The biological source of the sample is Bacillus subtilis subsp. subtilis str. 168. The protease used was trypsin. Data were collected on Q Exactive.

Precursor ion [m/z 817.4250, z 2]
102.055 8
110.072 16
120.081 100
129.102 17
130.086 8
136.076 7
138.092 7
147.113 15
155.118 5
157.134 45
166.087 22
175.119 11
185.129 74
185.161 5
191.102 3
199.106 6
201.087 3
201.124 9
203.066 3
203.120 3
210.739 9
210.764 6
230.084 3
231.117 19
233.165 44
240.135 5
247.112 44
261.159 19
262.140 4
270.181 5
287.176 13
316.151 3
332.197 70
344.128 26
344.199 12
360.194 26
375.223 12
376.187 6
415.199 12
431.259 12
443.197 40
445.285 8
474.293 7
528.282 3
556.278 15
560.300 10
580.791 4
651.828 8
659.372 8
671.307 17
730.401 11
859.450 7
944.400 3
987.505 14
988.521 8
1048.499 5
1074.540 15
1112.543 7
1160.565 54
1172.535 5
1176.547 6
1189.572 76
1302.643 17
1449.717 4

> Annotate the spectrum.
- y1 +K, 147.113
- y4 +NAV, 431.259
- y6 +VE, 659.372
- y7 +A, 730.401
- y8 +E, 859.450
- y10 +GA, 987.505
- y12 +N[+0.9840]S, 1189.572
- y13 +L, 1302.643
- y13^2+, 651.828
- y14 +F, 1449.717
- b2 +AI, 185.129
- b3 +F, 332.197
- b4 +L, 445.285
- b5 +N[+0.9840], 560.300
- b11, 1074.540
- y1-18, 129.102
- y1-17, 130.086
- y12-17, 1172.535
- a2, 157.134
- internal-AE, 201.087
- internal-N[+0.9840]S, 203.066
- internal-IF-28, 233.165
- internal-IF, 261.159
- internal-LN[+0.9840]S, 316.151
- internal-FLN[+0.9840], 376.187
- immonium E, 102.055
- immonium F, 120.081

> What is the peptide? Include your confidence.
AIFLN[+0.9840]SGAEAVENAVK
Match probability: 99%
Could also be: nothing close